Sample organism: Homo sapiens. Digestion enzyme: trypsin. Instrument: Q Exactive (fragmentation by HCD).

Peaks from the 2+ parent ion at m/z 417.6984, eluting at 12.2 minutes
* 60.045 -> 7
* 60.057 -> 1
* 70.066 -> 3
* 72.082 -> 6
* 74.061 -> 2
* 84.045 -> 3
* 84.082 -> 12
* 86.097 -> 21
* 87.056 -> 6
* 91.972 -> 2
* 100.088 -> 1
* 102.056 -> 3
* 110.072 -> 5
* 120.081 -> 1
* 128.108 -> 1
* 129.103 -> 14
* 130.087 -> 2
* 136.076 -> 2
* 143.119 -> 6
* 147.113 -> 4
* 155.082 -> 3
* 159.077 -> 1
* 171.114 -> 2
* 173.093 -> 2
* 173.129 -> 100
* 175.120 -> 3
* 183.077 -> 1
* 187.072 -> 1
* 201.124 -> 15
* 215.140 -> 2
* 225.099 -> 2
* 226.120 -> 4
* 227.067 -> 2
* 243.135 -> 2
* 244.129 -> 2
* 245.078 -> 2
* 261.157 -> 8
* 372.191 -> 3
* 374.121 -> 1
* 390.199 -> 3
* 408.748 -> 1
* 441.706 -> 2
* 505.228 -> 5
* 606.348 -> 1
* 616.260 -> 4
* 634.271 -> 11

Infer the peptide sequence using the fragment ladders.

The 2+ precursor at m/z 417.6984 corresponds to a neutral mass of 833.382 Da.

y ladder, read from the C-terminal end, beginning with water plus a proton (19.018):
y1 147.113: +128.095 = K
y2 261.157: +114.044 = N
y3 390.199: +129.042 = E
y4 505.228: +115.029 = D
y5 634.271: +129.043 = E
Step from the final y ion to the whole peptide (MH+): 200.12 = possibly L/I + S, or T + V (order not shown)

Combined: (200.12 Da)EDENK. These steps give only the mass of each gap.

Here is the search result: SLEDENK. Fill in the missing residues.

SL accounts for the 200.12 gap (calc. 200.116).
Whole peptide: calculated 833.377 Da, measured 833.382.

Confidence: firm
Peak annotations: 147.113 y1 | 261.157 y2 | 390.199 y3 | 505.228 y4 | 634.271 y5 | 201.124 b2 | 129.103 y1-18 | 130.087 y1-17 | 244.129 y2-17 | 372.191 y3-18 | 616.260 y5-18 | 60.045 a1 | 173.129 a2 | 215.140 internal LE-28 | 227.067 internal ED-18 | 243.135 internal LE | 245.078 internal ED | 374.121 internal EDE | 84.045 imm(E-18) | 84.082 imm(K-17) | 86.097 imm(L/I) | 87.056 imm(N) | 102.056 imm(E)